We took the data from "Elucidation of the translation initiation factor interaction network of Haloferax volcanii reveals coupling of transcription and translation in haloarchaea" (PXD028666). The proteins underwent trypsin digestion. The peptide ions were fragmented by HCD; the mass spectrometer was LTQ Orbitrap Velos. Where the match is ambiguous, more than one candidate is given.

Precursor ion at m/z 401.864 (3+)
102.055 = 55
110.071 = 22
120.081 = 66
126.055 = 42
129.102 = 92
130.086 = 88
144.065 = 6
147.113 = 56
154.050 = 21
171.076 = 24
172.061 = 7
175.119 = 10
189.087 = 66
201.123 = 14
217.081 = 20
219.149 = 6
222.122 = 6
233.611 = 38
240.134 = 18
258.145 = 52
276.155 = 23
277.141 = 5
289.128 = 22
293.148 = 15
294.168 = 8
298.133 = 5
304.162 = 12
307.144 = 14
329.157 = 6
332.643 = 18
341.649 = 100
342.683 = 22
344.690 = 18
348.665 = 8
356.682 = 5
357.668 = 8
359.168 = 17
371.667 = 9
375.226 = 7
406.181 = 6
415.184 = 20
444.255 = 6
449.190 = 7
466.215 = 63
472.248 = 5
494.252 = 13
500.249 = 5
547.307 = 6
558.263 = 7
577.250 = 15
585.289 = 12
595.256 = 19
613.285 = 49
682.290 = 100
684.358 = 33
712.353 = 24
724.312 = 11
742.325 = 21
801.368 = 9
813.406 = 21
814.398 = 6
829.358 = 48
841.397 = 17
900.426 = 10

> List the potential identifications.
SEHRGDFVEK - confident, 99%

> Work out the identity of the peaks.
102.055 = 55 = immonium E
110.071 = 22 = immonium H
120.081 = 66 = immonium F
126.055 = 42 = ?
129.102 = 92 = y1-H2O
130.086 = 88 = y1-NH3
144.065 = 6 = ?
147.113 = 56 = y1
154.050 = 21 = ?
171.076 = 24 = ?
172.061 = 7 = ?
175.119 = 10 = ?
189.087 = 66 = a2
201.123 = 14 = ?
217.081 = 20 = b2
219.149 = 6 = ?
222.122 = 6 = ?
233.611 = 38 = ?
240.134 = 18 = ?
258.145 = 52 = y2-H2O
276.155 = 23 = y2
277.141 = 5 = ?
289.128 = 22 = ?
293.148 = 15 = ?
294.168 = 8 = internal HR
298.133 = 5 = ?
304.162 = 12 = ?
307.144 = 14 = ?
329.157 = 6 = internal RGD
332.643 = 18 = b6-H2O^2+
341.649 = 100 = b6^2+
342.683 = 22 = ?
344.690 = 18 = ?
348.665 = 8 = ?
356.682 = 5 = ?
357.668 = 8 = ?
359.168 = 17 = ?
371.667 = 9 = ?
375.226 = 7 = y3
406.181 = 6 = b7-H2O^2+
415.184 = 20 = b7^2+
444.255 = 6 = ?
449.190 = 7 = ?
466.215 = 63 = internal HRGD
472.248 = 5 = ?
494.252 = 13 = y8^2+
500.249 = 5 = ?
547.307 = 6 = ?
558.263 = 7 = ?
577.250 = 15 = ?
585.289 = 12 = ?
595.256 = 19 = ?
613.285 = 49 = ?
682.290 = 100 = b6
684.358 = 33 = ?
712.353 = 24 = ?
724.312 = 11 = ?
742.325 = 21 = ?
801.368 = 9 = a7
813.406 = 21 = ?
814.398 = 6 = ?
829.358 = 48 = b7
841.397 = 17 = ?
900.426 = 10 = ?

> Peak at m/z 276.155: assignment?
For m/z 276.155, the assignment is y2: the last 2 residues (EK), charge 1+.